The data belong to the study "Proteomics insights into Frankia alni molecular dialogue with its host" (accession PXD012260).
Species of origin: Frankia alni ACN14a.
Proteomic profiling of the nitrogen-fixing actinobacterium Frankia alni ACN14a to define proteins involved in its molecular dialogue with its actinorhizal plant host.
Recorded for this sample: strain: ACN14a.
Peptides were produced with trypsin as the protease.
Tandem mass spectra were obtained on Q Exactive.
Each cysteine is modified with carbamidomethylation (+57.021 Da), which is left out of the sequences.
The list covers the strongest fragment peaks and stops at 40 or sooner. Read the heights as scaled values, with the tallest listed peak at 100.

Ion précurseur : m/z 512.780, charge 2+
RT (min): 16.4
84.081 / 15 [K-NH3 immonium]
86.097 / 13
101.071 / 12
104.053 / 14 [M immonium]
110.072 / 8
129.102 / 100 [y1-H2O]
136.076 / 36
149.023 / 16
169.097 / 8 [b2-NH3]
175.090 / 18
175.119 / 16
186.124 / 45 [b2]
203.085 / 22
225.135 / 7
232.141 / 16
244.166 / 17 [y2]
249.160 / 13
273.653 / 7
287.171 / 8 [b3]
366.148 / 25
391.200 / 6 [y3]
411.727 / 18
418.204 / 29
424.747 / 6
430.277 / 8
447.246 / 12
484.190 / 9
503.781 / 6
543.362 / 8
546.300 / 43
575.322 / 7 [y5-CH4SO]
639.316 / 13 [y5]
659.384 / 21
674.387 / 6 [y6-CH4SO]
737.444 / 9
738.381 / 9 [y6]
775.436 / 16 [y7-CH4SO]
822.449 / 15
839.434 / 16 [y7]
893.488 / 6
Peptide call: GKTVTFM[+15.9949]PK (99%)
Modified residues: oxidation on M7
Calculated mass: 1023.5423 Da
Matched intensity: 41%
Cleavages seen: 5 of 8
Source protein: Glutamine synthetase (glnA, Q0RFE4)
Residues: 253-261
Organism: Frankia alni
Neutral mass: 1023.545 Da